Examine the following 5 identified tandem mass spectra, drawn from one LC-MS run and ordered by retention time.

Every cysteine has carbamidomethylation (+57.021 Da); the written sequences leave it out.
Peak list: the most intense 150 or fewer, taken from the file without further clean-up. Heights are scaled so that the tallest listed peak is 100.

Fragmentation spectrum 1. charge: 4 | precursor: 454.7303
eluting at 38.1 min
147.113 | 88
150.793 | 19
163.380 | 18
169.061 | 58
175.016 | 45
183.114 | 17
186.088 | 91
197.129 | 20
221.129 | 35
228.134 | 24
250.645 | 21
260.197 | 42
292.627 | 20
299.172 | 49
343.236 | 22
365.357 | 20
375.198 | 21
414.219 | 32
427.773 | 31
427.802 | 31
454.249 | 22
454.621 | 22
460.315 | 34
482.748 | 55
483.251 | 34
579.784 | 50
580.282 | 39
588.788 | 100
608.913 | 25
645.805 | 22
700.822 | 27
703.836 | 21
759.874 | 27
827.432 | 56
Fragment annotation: y1 +K at 147.11, y2 +I at 260.20, y4 +SL at 460.32, y7 +HDD at 827.43, y7^2+ at 414.22, y8^2+ +H at 482.75, y10^2+ +PD at 588.79, y11^2+ +N at 645.81, b3 +IGQ at 299.17, y10-H2O^2+ at 579.78, internal GQ at 186.09, internal IN at 228.13, y8^2+ isotope at 483.25, y10-H2O^2+ isotope at 580.28
Proposed sequence: IGQINNPDHHDDSLIK (prob. 0.99)
Elemental formula: C77H122N24O27
Backbone bonds with an ion: 8 of 15
Order not fixed by the main ion series: I1-Q3, I4-N5, P7-D8, H10-D12, S13-L14

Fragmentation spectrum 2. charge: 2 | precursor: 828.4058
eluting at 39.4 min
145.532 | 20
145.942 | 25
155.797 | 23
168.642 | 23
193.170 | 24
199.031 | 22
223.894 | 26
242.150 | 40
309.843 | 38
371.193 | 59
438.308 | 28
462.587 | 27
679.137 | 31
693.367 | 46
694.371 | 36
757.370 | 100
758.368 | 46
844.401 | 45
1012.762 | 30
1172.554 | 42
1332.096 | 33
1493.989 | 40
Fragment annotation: y7 at 757.37, y8 +S at 844.40, b2 +LQ at 242.15, b3 +E at 371.19, y7-CH4SO at 693.37, y7-CH4SO isotope at 694.37, y7 isotope at 758.37
Proposed sequence: LQEIAQESPPGSM(+15.99)PR (prob. 0.85)
Elemental formula: C69H114N20O25S
Backbone bonds with an ion: 4 of 14
Order not fixed by the main ion series: L1-Q2, I4-E7, P9-R15

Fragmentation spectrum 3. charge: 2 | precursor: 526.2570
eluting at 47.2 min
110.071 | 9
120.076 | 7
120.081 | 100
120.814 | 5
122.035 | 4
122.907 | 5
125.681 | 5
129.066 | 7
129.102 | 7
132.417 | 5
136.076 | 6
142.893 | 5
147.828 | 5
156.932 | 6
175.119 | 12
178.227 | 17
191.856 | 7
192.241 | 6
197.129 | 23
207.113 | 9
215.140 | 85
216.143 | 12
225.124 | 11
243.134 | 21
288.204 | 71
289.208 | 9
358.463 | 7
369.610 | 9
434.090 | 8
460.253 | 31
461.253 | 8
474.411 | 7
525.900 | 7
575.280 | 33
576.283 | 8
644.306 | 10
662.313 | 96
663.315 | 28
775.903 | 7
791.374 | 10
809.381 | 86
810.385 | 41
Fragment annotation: y1 +R at 175.12, y2 +I at 288.20, y4 +GD at 460.25, y5 +D at 575.28, y6 +S at 662.31, y7 +F at 809.38, b2 +EI at 243.13, y6-H2O at 644.31, y7-H2O at 791.37, b2-H2O at 225.12, a2 at 215.14, imm. F at 120.08, a2 isotope at 216.14, y2 isotope at 289.21, y4 isotope at 461.25, y5 isotope at 576.28, y6 isotope at 663.32, y7 isotope at 810.39
Proposed sequence: EIFSDGDIR (prob. 0.99)
Elemental formula: C45H70N12O17
Backbone bonds with an ion: 6 of 8
Order not fixed by the main ion series: E1-I2, G6-D7

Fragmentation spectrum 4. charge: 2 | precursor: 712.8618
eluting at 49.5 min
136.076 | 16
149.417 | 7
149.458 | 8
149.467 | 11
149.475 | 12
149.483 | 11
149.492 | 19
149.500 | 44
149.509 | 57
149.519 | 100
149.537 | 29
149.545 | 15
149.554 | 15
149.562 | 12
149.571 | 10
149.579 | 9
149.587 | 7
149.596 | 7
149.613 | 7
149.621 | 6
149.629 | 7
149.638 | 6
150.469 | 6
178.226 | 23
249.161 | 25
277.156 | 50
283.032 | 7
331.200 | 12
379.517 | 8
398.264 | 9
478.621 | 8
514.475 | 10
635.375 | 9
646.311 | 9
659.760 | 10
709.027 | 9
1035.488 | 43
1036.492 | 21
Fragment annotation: y3 +PSK at 331.20, y6 +SNN at 646.31, y9 +FQN at 1035.49, b2 +IY at 277.16, a2 at 249.16, imm. Y at 136.08, y9 isotope at 1036.49
Proposed sequence: IYIFQNSNNPSK (prob. 0.90)
Elemental formula: C64H97N17O20
Backbone bonds with an ion: 4 of 11
Order not fixed by the main ion series: I1-Y2, F4-N6, S7-N9, P10-K12

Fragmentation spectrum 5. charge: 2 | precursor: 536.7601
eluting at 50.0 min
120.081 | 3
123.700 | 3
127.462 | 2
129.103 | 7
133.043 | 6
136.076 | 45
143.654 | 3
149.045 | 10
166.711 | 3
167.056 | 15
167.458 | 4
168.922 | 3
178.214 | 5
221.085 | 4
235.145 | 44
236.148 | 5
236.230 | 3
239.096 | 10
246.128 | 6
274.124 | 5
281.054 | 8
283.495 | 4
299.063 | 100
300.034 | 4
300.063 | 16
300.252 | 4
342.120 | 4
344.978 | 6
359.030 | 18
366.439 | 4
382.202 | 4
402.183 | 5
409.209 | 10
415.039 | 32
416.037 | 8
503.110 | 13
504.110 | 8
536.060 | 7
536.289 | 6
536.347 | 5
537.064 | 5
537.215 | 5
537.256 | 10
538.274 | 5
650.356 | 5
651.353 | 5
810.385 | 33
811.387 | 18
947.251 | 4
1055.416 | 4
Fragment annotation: y3 +FDK at 409.21, y5 +IQ at 650.36, y6 +C at 810.39, y1-H2O at 129.10, a2 at 235.15, internal CIQ at 402.18, imm. F at 120.08, imm. C(cam) at 133.04, imm. Y at 136.08, a2 isotope at 236.15, y6 isotope at 811.39
Proposed sequence: YVCIQFDK (prob. 0.90)
Elemental formula: C49H73N11O14S
Backbone bonds with an ion: 3 of 7
Order not fixed by the main ion series: Y1-V2, I4-Q5, F6-K8

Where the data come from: Biological source: Plasmodium berghei ANKA. Sample details: strain: ANKA. Digestion was done with trypsin. Data were collected on Orbitrap Fusion Lumos.